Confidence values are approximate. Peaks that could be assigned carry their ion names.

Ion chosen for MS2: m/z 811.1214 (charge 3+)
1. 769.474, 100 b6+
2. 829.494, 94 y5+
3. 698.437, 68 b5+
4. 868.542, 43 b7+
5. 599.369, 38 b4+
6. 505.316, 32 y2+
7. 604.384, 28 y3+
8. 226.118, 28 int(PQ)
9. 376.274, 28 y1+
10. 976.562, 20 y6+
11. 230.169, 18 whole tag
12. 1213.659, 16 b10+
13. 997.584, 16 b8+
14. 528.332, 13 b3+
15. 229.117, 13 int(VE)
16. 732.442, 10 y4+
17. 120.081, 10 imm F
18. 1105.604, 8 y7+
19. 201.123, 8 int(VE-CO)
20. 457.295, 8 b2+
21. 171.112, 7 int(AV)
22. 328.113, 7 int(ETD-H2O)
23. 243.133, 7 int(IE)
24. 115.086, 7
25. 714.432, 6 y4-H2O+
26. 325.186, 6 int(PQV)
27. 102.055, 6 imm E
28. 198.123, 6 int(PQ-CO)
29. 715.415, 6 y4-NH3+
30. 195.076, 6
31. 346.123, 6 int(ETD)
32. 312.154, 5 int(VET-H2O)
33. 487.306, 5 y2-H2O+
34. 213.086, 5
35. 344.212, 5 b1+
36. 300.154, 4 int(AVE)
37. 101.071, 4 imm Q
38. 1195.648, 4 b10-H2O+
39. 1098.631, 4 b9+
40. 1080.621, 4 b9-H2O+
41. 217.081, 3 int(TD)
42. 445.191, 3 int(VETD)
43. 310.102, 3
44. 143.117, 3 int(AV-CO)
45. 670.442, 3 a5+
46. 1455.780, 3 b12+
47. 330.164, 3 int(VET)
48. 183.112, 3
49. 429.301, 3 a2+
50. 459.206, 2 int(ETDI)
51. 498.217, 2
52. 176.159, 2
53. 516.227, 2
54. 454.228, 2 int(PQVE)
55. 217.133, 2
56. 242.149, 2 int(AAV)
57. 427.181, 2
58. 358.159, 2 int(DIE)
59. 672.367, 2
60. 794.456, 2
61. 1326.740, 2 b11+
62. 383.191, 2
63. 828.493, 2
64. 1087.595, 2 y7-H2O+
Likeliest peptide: [TMT6plex]-NIAAVAVETDIEFPQVEK[TMT6plex]
Est. probability: 0.99
Modifications: a TMT 6/10/11-plex tag on the N-terminus and a TMT 6/10/11-plex tag on K18
Formula: C104[13C]8H181N23[15N]2O34
Bonds covered: 17 of 17
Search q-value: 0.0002

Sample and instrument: The analysed material came from Nematostella vectensis. Experimental condition: material: decellularized mesoglea (extracellular matrix). Proteolytic enzyme: trypsin. The instrument in this experiment was Q Exactive.